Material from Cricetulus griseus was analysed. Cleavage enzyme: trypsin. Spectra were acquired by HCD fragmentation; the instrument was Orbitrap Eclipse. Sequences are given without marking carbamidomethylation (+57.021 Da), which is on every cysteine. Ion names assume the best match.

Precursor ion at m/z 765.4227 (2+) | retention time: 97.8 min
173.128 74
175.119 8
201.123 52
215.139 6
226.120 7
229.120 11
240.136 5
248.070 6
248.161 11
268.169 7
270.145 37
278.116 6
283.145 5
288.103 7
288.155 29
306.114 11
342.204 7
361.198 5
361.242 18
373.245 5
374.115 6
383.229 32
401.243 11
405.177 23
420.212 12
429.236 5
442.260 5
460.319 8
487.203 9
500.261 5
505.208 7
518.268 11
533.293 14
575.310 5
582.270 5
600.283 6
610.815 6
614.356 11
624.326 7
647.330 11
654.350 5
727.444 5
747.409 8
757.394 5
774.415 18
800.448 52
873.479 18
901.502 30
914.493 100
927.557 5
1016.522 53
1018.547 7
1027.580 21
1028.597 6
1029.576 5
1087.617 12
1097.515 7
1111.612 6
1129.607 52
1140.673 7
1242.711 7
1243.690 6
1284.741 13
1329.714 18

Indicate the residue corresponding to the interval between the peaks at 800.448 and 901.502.
Gap of 101.054 observed, consistent with residue mass 101.048 for threonine (T).

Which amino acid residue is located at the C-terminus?
Lysine, K.

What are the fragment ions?
420.212 [y4]; 533.293 [y5 +L]; 800.448 [y8 +PGI]; 901.502 [y9 +T]; 1016.522 [y10 +D]; 1129.607 [y11 +I]; 1242.711 [y12 +I]; 1329.714 [y13 +S]; 201.123 [b2 +SI]; 288.155 [b3 +S]; 401.243 [b4 +I]; 500.261 [y10-NH3++]; 1111.612 [y11-H2O]; 270.145 [b3-H2O]; 383.229 [b4-H2O]; 173.128 [a2]; 373.245 [a4]; 229.120 [int. ID]; 342.204 [int. IID]; 429.236 [int. SIID]

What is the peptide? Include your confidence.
{"SISIIDTPGILSGEK": "99%"}

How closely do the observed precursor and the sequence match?
Calc. m/z 765.4247, error -2.6 ppm.

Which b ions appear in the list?
b2, b3 and b4.

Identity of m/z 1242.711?
m/z: 1242.711 | Ion: y12 | Description: the last 12 residues (IIDTPGILSGEK), charge 1+

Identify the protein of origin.
EH domain-containing protein 1 (Ehd1, A0A3L7HW61), residues 148 to 162 (shared; other genes: 1).